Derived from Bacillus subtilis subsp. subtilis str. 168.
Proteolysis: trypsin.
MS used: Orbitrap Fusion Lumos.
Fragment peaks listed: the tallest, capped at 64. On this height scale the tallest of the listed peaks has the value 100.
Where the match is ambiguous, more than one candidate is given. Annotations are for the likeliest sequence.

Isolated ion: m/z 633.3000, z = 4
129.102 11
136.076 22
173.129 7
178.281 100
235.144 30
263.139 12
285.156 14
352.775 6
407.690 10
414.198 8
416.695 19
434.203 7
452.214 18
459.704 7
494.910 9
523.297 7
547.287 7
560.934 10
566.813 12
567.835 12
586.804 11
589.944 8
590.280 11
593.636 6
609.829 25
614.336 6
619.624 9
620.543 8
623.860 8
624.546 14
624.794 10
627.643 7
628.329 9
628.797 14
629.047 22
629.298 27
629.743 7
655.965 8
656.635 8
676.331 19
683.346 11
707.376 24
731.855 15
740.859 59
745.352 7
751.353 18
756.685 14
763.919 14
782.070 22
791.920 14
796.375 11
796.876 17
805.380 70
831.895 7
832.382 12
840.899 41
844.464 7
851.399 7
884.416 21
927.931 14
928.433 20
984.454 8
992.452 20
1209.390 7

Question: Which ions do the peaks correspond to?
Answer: y(7) (844.46) | y(11)++ (609.83) | y(12)++ (683.35) | y(13)++ (740.86) | y(14)++ (805.38) | y(15)++ (840.90) | y(15)+++ (560.93) | y(16)++ (884.42) | y(16)+++ (589.94) | y(17)++ (927.93) | y(18)++ (992.45) | y(21)+++ (756.69) | b(2) (263.14) | b(4) (434.20) | b(5) (547.29) | b(6) (676.33) | y(1)-H2O (129.10) | y(13)-H2O++ (731.86) | y(14)-H2O++ (796.38) | y(15)-H2O++ (831.90) | b(7)-H2O (745.35) | b(8)-H2O (832.38) | a(2) (235.14) | p-H2O++++ (628.80) | p-NH3++++ (629.05) | int NGL (285.16) | int NGLE (414.20) | imm. Y (136.08) | y(16)+++ iso1 (590.28) | p-NH3++++ iso1 (629.30) | y(14)-H2O++ iso1 (796.88) | y(17)++ iso1 (928.43)

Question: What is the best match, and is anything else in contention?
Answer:
* YVNGLESSAEDM(+15.99)SSSLFDAHVKK 99%

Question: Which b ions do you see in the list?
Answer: b2, b4, b5 and b6.